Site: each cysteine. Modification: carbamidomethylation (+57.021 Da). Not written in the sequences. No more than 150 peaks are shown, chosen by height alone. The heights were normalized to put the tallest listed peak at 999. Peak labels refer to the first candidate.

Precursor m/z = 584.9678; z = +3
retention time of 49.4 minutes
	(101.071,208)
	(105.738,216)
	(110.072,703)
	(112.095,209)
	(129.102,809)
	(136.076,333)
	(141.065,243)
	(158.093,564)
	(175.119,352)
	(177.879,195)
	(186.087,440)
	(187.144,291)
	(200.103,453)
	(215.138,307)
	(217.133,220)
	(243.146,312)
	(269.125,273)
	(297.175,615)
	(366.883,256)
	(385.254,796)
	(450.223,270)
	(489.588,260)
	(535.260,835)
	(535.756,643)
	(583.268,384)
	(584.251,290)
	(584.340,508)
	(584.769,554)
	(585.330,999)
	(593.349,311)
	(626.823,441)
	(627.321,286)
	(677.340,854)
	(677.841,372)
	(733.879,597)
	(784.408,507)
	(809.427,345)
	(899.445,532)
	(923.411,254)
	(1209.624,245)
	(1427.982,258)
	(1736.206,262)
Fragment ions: 677.34 y12²⁺; 385.25 y3; 110.07 immonium H; 297.18 y5²⁺; 733.88 y13²⁺; 158.09 a2; 784.41 y14²⁺; 626.82 y11²⁺; 186.09 b2; 677.84 y12²⁺ isotope; 175.12 y1; 809.43 y7; 593.35 y5; 215.14 int(TL); 187.14 int(TL-CO); 627.32 y11²⁺ isotope; 269.13 b3-H2O; 489.59 y13³⁺
Likeliest peptide: NATLTGEKETDAHPIR
Estimated probability: 99%
Theoretical neutral mass: 1751.8802 Da; Bond coverage: 8 of 15; Neutral mass: 1751.882 Da

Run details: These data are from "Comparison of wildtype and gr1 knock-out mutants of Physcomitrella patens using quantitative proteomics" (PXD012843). The sample was taken from Physcomitrium patens. Sample conditions: material: protonema; treatment: high light; time: 1 h; mixed genotypes: wild type background (plastid roGFP2 sensor line) and gr1 knockout. Cleaved with trypsin. Setup: Q Exactive, HCD.